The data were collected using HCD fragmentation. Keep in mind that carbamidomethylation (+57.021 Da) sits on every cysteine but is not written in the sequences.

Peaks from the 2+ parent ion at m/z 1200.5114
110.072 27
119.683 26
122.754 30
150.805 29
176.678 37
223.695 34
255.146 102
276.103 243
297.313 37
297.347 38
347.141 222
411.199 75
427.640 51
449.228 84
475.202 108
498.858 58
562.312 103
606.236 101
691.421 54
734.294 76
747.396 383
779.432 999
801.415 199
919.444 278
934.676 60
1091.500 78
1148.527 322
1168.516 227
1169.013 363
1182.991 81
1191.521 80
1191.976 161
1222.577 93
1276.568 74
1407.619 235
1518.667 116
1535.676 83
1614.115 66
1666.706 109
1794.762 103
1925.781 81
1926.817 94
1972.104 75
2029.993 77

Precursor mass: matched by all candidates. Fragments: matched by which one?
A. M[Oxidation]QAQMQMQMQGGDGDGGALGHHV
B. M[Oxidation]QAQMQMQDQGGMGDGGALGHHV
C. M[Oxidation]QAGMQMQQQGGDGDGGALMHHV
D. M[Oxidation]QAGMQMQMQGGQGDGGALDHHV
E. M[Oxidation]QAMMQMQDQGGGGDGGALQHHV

Answer: A
b and y ion matches: 18 for A, 15 for B, 3 for C, 3 for D and 3 for E.

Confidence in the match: 0.99
Interpreted peaks: 110.072 [immonium H] | 255.146 [y2] | 276.103 [b2] | 347.141 [b3] | 411.199 [b4-CH4SO] | 449.228 [y4] | 475.202 [b4] | 562.312 [y5] | 606.236 [b5] | 734.294 [b6] | 747.396 [y8] | 919.444 [y10] | 1091.500 [y12] | 1148.527 [y13] | 1168.516 [precursor-CH4SO++] | 1169.013 [precursor-CH4SO++ isotope] | 1191.521 [precursor-H2O++] | 1191.976 [precursor-NH3++] | 1276.568 [y14] | 1407.619 [y15] | 1518.667 [y16-NH3] | 1535.676 [y16] | 1666.706 [y17] | 1794.762 [y18] | 1925.781 [y19]